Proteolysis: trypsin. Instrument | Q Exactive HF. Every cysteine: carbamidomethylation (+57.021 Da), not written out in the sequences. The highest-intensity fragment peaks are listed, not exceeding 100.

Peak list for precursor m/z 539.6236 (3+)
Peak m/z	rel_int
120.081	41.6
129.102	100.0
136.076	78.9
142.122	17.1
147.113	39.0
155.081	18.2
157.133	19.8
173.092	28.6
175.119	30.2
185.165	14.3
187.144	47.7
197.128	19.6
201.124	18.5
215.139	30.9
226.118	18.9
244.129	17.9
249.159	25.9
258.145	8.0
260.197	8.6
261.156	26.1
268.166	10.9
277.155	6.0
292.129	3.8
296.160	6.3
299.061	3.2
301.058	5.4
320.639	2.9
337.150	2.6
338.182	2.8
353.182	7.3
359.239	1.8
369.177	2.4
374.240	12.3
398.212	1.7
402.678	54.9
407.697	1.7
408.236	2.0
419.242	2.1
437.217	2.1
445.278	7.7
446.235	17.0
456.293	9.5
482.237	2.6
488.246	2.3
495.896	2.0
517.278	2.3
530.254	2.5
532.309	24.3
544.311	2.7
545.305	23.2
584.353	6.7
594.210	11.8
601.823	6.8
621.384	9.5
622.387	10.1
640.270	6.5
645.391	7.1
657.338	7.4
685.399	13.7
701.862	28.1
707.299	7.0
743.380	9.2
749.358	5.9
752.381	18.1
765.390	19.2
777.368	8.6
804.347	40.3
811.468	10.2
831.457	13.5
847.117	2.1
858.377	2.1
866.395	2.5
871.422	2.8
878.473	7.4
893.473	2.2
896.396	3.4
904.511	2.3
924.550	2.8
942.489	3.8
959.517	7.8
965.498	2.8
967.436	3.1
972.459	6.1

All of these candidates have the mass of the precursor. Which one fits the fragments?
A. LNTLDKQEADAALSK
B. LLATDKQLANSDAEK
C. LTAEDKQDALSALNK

C
b and y ions matched: 5 for A, 3 for B and 14 for C.

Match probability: 0.99
Fragment ions: 129.102 y1-18 | 187.144 a2 | 147.113 y1 | 215.139 b2 | 701.862 y13^2 | 261.156 y2 | 532.309 y5 | 197.128 b2-18 | 752.381 y14^2 | 244.129 y2-17 | 831.457 y8 | 374.240 y3 | 268.166 b3-18 | 743.380 y14-18^2 | 258.145 y5-17^2 | 959.517 y9 | 445.278 y4 | 657.338 y12-18^2 | 645.391 y6 | 601.823 y11^2 | 972.459 b9 | 942.489 y9-17 | 544.311 y10^2